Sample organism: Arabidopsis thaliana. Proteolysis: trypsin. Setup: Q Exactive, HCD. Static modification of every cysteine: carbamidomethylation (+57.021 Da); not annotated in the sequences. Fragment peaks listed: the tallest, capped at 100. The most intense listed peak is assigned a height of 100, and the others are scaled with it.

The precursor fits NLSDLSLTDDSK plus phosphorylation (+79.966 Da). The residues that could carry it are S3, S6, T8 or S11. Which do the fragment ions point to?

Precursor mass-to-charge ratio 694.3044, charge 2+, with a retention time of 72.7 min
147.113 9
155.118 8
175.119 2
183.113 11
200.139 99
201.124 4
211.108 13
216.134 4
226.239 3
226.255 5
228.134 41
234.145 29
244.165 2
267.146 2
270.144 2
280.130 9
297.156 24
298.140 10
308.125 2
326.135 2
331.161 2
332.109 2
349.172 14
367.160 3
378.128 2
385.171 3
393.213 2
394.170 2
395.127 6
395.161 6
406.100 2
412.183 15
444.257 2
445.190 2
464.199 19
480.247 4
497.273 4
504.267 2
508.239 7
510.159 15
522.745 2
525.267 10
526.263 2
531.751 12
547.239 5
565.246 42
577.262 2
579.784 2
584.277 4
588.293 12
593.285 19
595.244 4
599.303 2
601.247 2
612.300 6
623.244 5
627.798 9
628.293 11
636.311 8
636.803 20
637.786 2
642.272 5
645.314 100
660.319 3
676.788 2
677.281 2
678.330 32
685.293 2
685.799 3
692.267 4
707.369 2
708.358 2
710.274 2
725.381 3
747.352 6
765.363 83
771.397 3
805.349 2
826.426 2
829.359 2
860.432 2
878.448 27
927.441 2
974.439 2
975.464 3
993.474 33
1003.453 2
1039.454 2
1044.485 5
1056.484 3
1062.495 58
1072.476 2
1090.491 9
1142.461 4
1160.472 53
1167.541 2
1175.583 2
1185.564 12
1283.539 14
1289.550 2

NLS(+79.97)DLSLTDDSK, modified at S3. Modification at S3 explains y7 at 765.363, y8 at 878.448 and y9 at 993.474; modification at S6 does not. The ions y5 at 565.246, y7 at 765.363 and y9 at 993.474 fit S3 and not T8. The observation of y5 at 565.246, y7 at 765.363 and y9 at 993.474 is consistent with S3 and inconsistent with S11.

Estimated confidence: very high
Fragment ions: 645.314 is parent-H3PO4^2, 200.139 is a2, 765.363 is y7, 1062.495 is y10-H3PO4, 1160.472 is y10, 565.246 is y5, 228.134 is b2, 993.474 is y9, 678.330 is y6, 234.145 is y2, 878.448 is y8, 297.156 is b3-H3PO4, 464.199 is y4, 510.159 is b4, 412.183 is b4-H3PO4, 349.172 is y3, 211.108 is b2-NH3, 531.751 is y10-H3PO4^2, 588.293 is y11-H3PO4^2, 183.113 is int LS-H2O, 525.267 is b5-H3PO4, 147.113 is y1, 612.300 is b6-H3PO4, 747.352 is y7-H2O, 623.244 is b5, 547.239 is y5-H2O, 1142.461 is y10-H2O, 216.134 is y2-H2O, 692.267 is b6-H2O, 201.124 is int LS, 685.799 is parent-H2O^2 13C, 660.319 is y6-H2O, 1056.484 is b10-H3PO4, 725.381 is b7-H3PO4, 975.464 is y9-H2O, 331.161 is y3-H2O, 860.432 is y8-H2O, 710.274 is b6, 685.293 is parent-H2O^2, 826.426 is b8-H3PO4, 1175.583 is y11-H3PO4, 332.109 is int TDD, 445.190 is int LTDD, 805.349 is b7-H2O